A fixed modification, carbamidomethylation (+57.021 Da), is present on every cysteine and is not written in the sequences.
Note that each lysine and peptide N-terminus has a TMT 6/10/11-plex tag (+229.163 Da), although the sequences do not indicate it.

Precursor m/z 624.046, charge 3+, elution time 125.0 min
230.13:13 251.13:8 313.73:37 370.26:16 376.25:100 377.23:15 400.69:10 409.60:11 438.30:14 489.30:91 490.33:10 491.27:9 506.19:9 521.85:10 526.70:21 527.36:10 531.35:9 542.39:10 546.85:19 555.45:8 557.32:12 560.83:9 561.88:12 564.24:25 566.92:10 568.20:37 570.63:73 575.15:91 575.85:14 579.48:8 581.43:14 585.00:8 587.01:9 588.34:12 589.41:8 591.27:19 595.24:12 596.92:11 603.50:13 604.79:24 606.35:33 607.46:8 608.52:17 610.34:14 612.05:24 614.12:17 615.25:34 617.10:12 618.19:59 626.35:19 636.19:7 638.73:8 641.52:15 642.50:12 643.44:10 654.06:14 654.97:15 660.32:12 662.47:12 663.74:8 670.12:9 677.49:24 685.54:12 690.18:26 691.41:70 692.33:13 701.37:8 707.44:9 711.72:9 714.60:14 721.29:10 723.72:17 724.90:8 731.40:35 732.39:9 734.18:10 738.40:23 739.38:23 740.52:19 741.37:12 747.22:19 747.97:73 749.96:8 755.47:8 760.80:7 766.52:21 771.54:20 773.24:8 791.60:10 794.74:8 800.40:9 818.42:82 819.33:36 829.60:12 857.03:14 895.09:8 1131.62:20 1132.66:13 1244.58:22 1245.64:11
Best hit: VLFAASPSELHLK, very high
Elemental formula: C82[13C]8H146N18[15N]2O22
Calculated monoisotopic mass: 1869.1130 Da
Explained intensity: 47%
Bonds covered: 9 of 12
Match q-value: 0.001
From protein: RNA 3'-terminal phosphate cyclase (RTCA, O00442)
Protein positions: 110-122
Observed mass: 1869.116 Da
Explained peaks:
313.73,y_3++
376.25,y_1
377.23,y_1 isotope
409.60,b_6++
489.30,y_2
490.33,y_2 isotope
526.70,y_7++
570.63,y_8++
606.35,y_9++
618.19,parent-H2O+++
626.35,y_3
641.52,y_10++
660.32,b_4
691.41,b_11++
731.40,b_5
732.39,b_5 isotope
739.38,y_4
747.97,b_12++
771.54,y_12++
800.40,b_6-H2O
818.42,b_6
819.33,b_6 isotope
1131.62,b_9
1132.66,b_9 isotope
1244.58,b_10
1245.64,b_10 isotope

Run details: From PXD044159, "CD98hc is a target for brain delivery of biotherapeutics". The sample analysed here came from Homo sapiens. Digestion was done with trypsin. Spectra were acquired by CID fragmentation; the instrument was Orbitrap Fusion. Low-resolution MS/MS; allow 0.5 m/z on fragment masses.